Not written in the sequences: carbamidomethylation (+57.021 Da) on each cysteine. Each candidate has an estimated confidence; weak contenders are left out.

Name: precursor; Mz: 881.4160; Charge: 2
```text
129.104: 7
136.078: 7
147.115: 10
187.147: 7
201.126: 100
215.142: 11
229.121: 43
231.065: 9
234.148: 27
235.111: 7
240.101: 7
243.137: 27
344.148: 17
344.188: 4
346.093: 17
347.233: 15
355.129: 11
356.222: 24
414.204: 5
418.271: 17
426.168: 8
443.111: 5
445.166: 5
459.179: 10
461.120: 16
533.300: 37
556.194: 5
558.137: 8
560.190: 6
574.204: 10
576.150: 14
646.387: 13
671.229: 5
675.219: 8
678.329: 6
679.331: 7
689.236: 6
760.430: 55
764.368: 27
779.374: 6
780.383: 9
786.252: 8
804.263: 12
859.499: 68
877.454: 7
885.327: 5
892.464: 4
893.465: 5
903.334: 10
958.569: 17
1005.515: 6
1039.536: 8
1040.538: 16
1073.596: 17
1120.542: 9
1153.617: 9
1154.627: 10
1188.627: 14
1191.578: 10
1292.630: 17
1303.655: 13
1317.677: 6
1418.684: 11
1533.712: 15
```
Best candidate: DLDDDDDVVNIDALSK
ID confidence: 99%
Elemental formula: C72H116N18O33; Theoretical neutral mass: 1760.7952 Da; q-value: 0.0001; Protein's organism: Carnobacterium maltaromaticum
Annotated peaks:
129.104,y1-H2O
147.115,y1
201.126,a2
229.121,b2
231.065,int DD
234.148,y2
344.148,b3
346.093,int DDD
347.233,y3
414.204,int NIDA
418.271,y4
459.179,b4
461.120,int DDDD
533.300,y5
556.194,b5-H2O
574.204,b5
646.387,y6
671.229,b6-H2O
689.236,b6
760.430,y7
786.252,b7-H2O
804.263,b7
859.499,y8
885.327,b8-H2O
903.334,b8
958.569,y9
1073.596,y10
1188.627,y11
1303.655,y12
1418.684,y13
1533.712,y14
Probably mixed in: EQDAYIFITPEYNR (2+, m/z 879.93): y5 678.329, y6 779.374, y7 892.464, y8 1039.536

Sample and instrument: Recorded for this sample: material: bacterial cells; medium: meat simulation medium; time: exponential growth phase. Protein digestion was performed with trypsin. Mass spectrometer: Q Exactive HF-X. Fragmentation method: HCD.